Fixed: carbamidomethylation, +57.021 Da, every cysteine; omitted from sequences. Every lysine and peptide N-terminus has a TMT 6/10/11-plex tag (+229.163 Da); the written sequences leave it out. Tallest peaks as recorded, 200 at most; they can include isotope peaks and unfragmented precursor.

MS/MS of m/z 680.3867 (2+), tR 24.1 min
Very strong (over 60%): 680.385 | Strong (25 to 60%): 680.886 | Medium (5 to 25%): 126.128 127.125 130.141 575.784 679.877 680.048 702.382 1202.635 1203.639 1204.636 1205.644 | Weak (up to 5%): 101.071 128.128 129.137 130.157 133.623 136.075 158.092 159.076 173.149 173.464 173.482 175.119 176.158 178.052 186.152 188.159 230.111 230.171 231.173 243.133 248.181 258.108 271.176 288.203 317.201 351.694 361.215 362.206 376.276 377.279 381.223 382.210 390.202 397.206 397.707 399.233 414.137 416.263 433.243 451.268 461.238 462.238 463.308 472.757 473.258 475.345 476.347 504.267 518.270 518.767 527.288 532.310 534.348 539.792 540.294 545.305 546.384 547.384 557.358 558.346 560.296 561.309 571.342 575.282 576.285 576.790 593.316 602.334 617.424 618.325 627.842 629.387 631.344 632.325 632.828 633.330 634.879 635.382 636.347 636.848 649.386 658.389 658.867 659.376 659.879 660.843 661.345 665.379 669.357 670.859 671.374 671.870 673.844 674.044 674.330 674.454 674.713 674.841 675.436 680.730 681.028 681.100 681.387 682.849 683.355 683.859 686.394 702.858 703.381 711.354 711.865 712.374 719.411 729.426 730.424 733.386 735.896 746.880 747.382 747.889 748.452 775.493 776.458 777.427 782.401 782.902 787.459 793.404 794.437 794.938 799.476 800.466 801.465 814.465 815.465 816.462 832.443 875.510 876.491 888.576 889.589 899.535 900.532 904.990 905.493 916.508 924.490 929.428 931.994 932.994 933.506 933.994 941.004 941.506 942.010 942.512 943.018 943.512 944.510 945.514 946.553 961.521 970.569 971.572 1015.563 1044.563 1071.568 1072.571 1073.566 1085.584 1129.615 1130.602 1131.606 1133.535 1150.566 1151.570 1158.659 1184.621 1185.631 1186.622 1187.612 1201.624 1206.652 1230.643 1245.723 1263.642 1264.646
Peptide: CAVAALEQLR
Conf.: very high, 99%
Also possible: n/a
Precursor error: +3.3 ppm
Explained intensity: 61%
Cleavages seen: 9 of 9
Observed mass: 1358.759 Da
Annotated peaks: 680.385 -> precursor^2+, 680.886 -> precursor^2+ M+1, 130.141 -> reporter ion, 127.125 -> reporter ion, 126.128 -> reporter ion, 702.382 -> b5, 970.569 -> y9, 230.171 -> intact tag, 944.510 -> b7, 175.119 -> y1, 815.465 -> b6, 800.466 -> y7, 631.344 -> b4, 390.202 -> b1, 899.535 -> y8, 416.263 -> y3, 681.387 -> precursor^2+ M+2, 1072.571 -> b8, 461.238 -> b2, 971.572 -> y9 M+1, 362.206 -> a1, 703.381 -> b5 M+1, 801.465 -> y7 M+1, 729.426 -> y6, 945.514 -> b7 M+1, 658.389 -> y5, 671.374 -> precursor-H2O^2+, 671.870 -> precursor-H2O^2+ M+1, 271.176 -> y2-NH3, 158.092 -> y1-NH3, 1073.566 -> b8 M+1, 816.462 -> b6 M+1, 532.310 -> a3, 900.532 -> y8 M+1, 433.243 -> a2, 128.128 -> reporter ion, 129.137 -> reporter ion, 730.424 -> y6 M+1, 231.173 -> intact tag M+1, 399.233 -> y3-NH3, 916.508 -> a7, 545.305 -> y4, 288.203 -> y2, 462.238 -> b2 M+1, 101.071 -> imm Q

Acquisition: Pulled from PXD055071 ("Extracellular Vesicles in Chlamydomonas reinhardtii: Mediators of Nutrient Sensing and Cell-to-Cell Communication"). Organism: Chlamydomonas reinhardtii. Experimental condition: material: extracellular vesicles from culture medium. The digest was prepared with trypsin. Mass spectrometer Orbitrap Fusion, fragmentation HCD.